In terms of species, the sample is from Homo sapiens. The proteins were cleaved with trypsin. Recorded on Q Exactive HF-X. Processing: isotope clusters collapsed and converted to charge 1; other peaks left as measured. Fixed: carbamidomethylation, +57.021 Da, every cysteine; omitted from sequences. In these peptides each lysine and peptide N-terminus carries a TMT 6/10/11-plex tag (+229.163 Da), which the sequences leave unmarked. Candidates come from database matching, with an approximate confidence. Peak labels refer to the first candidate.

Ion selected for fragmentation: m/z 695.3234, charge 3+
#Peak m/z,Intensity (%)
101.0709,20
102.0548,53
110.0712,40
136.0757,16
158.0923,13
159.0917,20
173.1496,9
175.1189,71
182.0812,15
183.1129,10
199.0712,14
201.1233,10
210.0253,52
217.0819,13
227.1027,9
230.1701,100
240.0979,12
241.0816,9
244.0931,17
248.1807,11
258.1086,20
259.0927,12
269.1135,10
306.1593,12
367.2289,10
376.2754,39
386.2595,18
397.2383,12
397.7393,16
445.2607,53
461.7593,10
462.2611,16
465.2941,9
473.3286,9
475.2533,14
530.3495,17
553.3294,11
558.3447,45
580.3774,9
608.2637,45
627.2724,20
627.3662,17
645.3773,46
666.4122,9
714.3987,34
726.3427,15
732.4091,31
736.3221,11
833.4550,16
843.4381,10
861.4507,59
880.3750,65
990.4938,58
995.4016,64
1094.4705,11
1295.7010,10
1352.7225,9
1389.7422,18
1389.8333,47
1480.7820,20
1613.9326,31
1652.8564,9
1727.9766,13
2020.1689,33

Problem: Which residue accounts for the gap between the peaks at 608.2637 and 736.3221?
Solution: The distance between the peaks is 128.0584, which fits the residue mass of glutamine (Q), 128.0586.

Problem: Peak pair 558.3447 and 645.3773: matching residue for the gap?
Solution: Measured gap 87.0326 versus residue mass 87.0320: a match to serine (S).

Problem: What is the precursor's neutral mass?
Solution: 2082.948 Da, where the mass equals 3 times (m/z − 1.00728).

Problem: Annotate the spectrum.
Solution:
101.0709: Q immonium
102.0548: E immonium
158.0923: y1-NH3
175.1189: y1
183.1129: int. SI-H2O
199.0712: int. SE-H2O
201.1233: int. SI
217.0819: int. SE
230.1701: tag ion
241.0816: int. EE-H2O
259.0927: int. EE
306.1593: y2
445.2607: b3
530.3495: a4
558.3447: b4
608.2637: y5
627.3662: b5-H2O
645.3773: b5
714.3987: b6-H2O
732.4091: b6
736.3221: y6
833.4550: a7
843.4381: b7-H2O
861.4507: b7
880.3750: y8
990.4938: b8
995.4016: y9
1094.4705: y10

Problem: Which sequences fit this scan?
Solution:
#1 AGSISSEEVDGSQGNMMR (99%)

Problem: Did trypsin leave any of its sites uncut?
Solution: Zero missed sites.